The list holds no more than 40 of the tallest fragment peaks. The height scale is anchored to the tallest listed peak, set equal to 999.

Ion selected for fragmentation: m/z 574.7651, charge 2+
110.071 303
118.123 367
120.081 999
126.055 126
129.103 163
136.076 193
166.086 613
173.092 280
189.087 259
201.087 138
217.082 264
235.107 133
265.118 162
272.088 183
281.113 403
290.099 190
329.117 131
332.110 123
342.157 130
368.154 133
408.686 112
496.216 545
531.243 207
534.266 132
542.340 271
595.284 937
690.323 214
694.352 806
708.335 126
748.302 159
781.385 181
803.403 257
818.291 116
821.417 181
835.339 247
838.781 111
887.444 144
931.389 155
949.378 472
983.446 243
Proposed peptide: TEHQVVSSDF
Certainty: 0.99
Elemental formula: C49H73N13O19
Calculated mass: 1147.5146 Da
Precursor error: +0.9 ppm
Share of listed intensity explained: 51%
Backbone bonds with an ion: 7 of 9
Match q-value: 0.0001
Organism: Homo sapiens
Residues whose order the peaks leave open: T1-H3
Ion assignments:
immonium F	120.081
b5	595.284
b6	694.352
y1	166.086
b4	496.216
y2	281.113
immonium H	110.071
b9	983.446
int SSD	290.099
int SSD-H2O	272.088
b7	781.385
b3	368.154

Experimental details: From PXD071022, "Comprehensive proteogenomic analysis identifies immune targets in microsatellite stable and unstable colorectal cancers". Species: Homo sapiens. Experimental condition: material: primary tumor tissue (sigmoid colon); clinical group: colon adenocarcinoma; extract: HLA class I peptides (W6/32 immunoprecipitation). A protease was not used on the sample before the peptides were measured. Instrument for these spectra: Orbitrap Ascend.